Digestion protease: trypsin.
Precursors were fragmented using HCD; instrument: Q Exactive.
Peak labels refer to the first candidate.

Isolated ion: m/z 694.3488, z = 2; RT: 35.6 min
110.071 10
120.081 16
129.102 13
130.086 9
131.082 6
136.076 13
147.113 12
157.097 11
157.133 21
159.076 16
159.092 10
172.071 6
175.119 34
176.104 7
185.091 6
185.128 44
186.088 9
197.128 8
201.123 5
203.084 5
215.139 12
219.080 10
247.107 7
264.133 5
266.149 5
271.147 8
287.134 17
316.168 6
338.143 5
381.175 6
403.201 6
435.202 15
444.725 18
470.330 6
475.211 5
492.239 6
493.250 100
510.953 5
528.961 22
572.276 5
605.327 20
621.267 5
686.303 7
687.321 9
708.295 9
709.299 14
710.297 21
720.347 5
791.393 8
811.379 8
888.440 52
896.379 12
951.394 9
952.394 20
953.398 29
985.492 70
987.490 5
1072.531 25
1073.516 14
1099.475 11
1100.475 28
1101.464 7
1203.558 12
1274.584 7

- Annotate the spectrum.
  y1 (175.119) | y4 (492.239) | y5 (605.327) | y6 (720.347) | y7 (791.393) | y8 (888.440) | y8²⁺ (444.725) | y9 (985.492) | y9²⁺ (493.250) | y10 (1072.531) | y11 (1203.558) | y12 (1274.584) | b2 (185.128) | b3 (316.168) | b4 (403.201) | y4-NH3 (475.211) | a2 (157.133) | internal SP-CO (157.097) | internal SP (185.091) | internal LT-H2O (197.128) | internal AM (203.084) | internal LT (215.139) | internal MS (219.080) | internal PPA (266.149) | internal PPAD (381.175)

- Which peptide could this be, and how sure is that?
  IAMSPPADLTTDR - 99%